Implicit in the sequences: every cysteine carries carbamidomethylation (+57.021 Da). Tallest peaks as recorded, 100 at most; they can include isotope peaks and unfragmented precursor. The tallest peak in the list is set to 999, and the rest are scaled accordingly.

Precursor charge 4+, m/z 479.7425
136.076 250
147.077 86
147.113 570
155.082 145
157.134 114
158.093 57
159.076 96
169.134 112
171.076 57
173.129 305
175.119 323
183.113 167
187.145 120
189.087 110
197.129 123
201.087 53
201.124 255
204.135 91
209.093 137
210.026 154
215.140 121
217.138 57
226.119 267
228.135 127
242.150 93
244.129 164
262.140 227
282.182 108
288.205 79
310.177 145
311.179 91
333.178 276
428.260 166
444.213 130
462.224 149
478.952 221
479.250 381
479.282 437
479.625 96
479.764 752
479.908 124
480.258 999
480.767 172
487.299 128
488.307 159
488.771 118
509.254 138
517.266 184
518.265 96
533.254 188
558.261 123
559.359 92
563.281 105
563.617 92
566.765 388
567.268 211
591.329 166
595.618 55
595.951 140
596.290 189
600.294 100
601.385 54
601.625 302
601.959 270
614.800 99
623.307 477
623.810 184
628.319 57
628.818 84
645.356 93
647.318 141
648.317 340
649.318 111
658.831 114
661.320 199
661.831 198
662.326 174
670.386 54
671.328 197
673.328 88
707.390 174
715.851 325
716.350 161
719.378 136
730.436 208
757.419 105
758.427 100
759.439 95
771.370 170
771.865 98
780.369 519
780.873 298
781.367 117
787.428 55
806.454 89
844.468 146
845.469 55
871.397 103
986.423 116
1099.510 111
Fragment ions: y1 = 147.113, y2 = 262.140, y3 = 333.178, y4 = 462.224, y5 = 533.254, y6 = 661.320, y9^2+ = 509.254, y10^2+ = 566.765, y11^2+ = 623.307, y12^2+ = 658.831, y13^2+ = 715.851, y14^2+ = 780.369, y15^3+ = 563.281, y16^3+ = 601.625, b5 = 600.294, b6 = 671.328, b11^2+ = 628.319, y2-H2O = 244.129, y4-H2O = 444.213, y10-NH3^2+ = 558.261, y11-NH3^2+ = 614.800, y14-H2O^2+ = 771.370, a2 = 201.124, y15^3+ iso1 = 563.617, y10^2+ iso1 = 567.268, y16^3+ iso1 = 601.959, y11^2+ iso1 = 623.810, b11^2+ iso1 = 628.818, y6 iso1 = 662.326, y13^2+ iso1 = 716.350, y14-H2O^2+ iso1 = 771.865, y14^2+ iso1 = 780.873, y14^2+ iso2 = 781.367
First choice: LDKENALDRAEQAEADK
P(correct): 0.45
Could also be: LDKENAIDRAEQAEADK, 0.45
Observed mass: 1914.941 Da

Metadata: The sample material stems from Homo sapiens. Sample conditions: material: lung tissue; clinical group: lung adenocarcinoma tumor; method: nanoLC-MS/MS, Q Exactive Plus, data-dependent, label-free. Proteolysis was carried out with trypsin. Precursor fragmentation: HCD.